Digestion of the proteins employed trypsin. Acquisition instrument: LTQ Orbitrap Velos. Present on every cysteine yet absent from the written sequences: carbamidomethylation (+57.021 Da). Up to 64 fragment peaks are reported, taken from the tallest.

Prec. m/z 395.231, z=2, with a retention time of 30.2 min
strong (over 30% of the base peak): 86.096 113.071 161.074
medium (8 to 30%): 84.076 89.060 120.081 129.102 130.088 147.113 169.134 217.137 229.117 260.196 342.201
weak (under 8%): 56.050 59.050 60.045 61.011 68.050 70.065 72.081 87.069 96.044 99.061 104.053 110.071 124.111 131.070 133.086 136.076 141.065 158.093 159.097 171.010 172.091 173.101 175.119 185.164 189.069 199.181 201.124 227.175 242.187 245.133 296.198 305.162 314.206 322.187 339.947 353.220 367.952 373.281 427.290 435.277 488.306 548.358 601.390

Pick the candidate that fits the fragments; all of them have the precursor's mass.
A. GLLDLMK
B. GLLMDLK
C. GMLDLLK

Option C: GMLDLLK. Matching b and y ions: 1 for A, 2 for B and 6 for C.

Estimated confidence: 98%
Peak assignments:
86.096  immonium L/I
104.053  immonium M
129.102  y1-H2O
130.088  y1-NH3
147.113  y1
161.074  a2
189.069  b2
242.187  y2-H2O
260.196  y2
342.201  LDL internal
373.281  y3
488.306  y4
601.390  y5